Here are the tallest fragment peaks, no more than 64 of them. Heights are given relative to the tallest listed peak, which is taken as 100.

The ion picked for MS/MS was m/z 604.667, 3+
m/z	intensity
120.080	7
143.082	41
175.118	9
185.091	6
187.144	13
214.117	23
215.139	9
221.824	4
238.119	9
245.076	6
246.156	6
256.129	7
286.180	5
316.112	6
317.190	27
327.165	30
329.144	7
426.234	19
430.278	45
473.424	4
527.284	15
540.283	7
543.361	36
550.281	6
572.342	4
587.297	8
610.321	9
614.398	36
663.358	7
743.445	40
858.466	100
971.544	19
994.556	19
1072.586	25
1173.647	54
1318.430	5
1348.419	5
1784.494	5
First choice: (carb)-VAPSAAVTTIDEALIAAR
P(correct): 0.80
Alternatives: none
Neutral mass: 1810.979 Da
Peak identities: b1 143.082, y1 175.118, internal-PS 185.091, internal-TI-CO 187.144, b2 214.117, internal-TI 215.139, internal-APS-H2O 238.119, internal-DE 245.076, y2 246.156, internal-APS 256.129, internal-DEA 316.112, y3 317.190, internal-APSA 327.165, internal-PSAAV 426.234, y4 430.278, internal-PSAAVT 527.284, b6 540.283, y5 543.361, y6 614.398, y7 743.445, y8 858.466, y9 971.544, y10 1072.586, y11 1173.647

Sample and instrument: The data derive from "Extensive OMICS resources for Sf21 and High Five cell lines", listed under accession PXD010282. Organisms in this study: Spodoptera frugiperda and Trichoplusia ni. Recorded for this sample: strain: High Five; material: cells; extract: tryptic peptides, high pH reversed-phase prefractionated; method: MaxQuant Andromeda peak list, HCD FTMS. Protein cleavage by trypsin. The software merged each recognised isotope cluster into one peak at charge 1.